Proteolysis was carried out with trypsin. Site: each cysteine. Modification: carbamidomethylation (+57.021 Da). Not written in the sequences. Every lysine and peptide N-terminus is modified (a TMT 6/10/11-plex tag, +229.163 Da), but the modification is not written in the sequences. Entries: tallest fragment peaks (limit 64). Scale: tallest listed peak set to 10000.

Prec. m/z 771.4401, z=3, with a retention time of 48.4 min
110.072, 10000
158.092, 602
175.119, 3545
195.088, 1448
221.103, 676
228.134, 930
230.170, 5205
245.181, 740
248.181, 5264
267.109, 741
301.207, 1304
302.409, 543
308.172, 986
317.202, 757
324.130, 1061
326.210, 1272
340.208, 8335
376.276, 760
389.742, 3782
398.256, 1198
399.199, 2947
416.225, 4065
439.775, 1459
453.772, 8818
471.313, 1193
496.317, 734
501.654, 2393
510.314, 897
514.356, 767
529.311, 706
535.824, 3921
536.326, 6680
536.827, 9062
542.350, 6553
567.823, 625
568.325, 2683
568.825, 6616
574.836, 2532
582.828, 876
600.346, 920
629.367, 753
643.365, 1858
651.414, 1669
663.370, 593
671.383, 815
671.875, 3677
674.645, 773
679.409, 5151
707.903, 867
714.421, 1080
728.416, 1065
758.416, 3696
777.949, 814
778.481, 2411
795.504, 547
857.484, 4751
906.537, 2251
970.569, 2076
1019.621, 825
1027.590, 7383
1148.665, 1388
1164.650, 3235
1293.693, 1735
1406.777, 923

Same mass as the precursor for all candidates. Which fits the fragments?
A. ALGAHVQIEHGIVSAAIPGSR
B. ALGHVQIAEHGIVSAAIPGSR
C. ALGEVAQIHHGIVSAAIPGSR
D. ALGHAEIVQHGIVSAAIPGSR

A fits best. Matched ions (b and y): 30 for A, 22 for B, 20 for C and 21 for D.

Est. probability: 99%
Fragment assignments:
m/z 175.119: y1
m/z 416.225: y4
m/z 529.311: y5
m/z 600.346: y6
m/z 671.383: y7
m/z 758.416: y8
m/z 857.484: y9
m/z 970.569: y10
m/z 1027.590: y11
m/z 1164.650: y12
m/z 582.828: y12 2+
m/z 1293.693: y13
m/z 1406.777: y14
m/z 301.207: b1
m/z 471.313: b3
m/z 542.350: b4
m/z 679.409: b5
m/z 340.208: b5 2+
m/z 778.481: b6
m/z 389.742: b6 2+
m/z 906.537: b7
m/z 453.772: b7 2+
m/z 1019.621: b8
m/z 510.314: b8 2+
m/z 1148.665: b9
m/z 574.836: b9 2+
m/z 643.365: b10 2+
m/z 671.875: b11 2+
m/z 728.416: b12 2+
m/z 777.949: b13 2+
m/z 158.092: y1-NH3
m/z 399.199: y4-NH3
m/z 514.356: a4
m/z 651.414: a5
m/z 195.088: HG internal
m/z 228.134: VQ internal
m/z 267.109: EH internal
m/z 308.172: AHV internal
m/z 324.130: EHG internal
m/z 110.072: immonium H
m/z 230.170: tag ion